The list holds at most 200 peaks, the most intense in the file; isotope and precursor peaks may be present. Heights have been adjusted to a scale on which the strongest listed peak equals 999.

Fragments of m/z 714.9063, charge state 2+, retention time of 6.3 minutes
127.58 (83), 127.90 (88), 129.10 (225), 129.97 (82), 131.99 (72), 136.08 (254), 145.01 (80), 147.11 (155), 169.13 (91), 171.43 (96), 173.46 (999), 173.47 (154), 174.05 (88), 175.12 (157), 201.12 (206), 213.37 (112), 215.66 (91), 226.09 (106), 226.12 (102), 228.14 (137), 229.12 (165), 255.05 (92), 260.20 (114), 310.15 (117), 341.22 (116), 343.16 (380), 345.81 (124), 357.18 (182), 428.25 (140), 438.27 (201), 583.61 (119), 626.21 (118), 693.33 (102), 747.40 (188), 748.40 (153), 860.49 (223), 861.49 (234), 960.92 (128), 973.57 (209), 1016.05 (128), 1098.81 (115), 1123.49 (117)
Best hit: VENLLLSNQGTIK
Match confidence: 95%
Competing matches: none close
Calculated monoisotopic mass: 1427.7984 Da
Intensity explained: 39%
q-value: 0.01
Residues whose order the peaks leave open: V1-E2, S7-T11
Fragment ions:
| m/z | ion |
|---|---|
| 129.10 | y1-H2O |
| 147.11 | y1 |
| 201.12 | a2 |
| 229.12 | b2 |
| 260.20 | y2 |
| 341.22 | NLL internal |
| 343.16 | b3 |
| 357.18 | ENL internal |
| 428.25 | LLSN internal |
| 747.40 | y7 |
| 748.40 | y7 13C |
| 860.49 | y8 |
| 861.49 | y8 13C |
| 973.57 | y9 |

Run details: Conditions of this sample: organism: mouse gut microbiome with Escherichia coli spike-in; material: feces peptides spiked with E. coli peptides; treatment: 13C-labeled E. coli peptide spike-in; dose: 2 atom% 13C. Peptides were generated by digestion with trypsin. The spectra come from Orbitrap Fusion, and fragmentation was by HCD.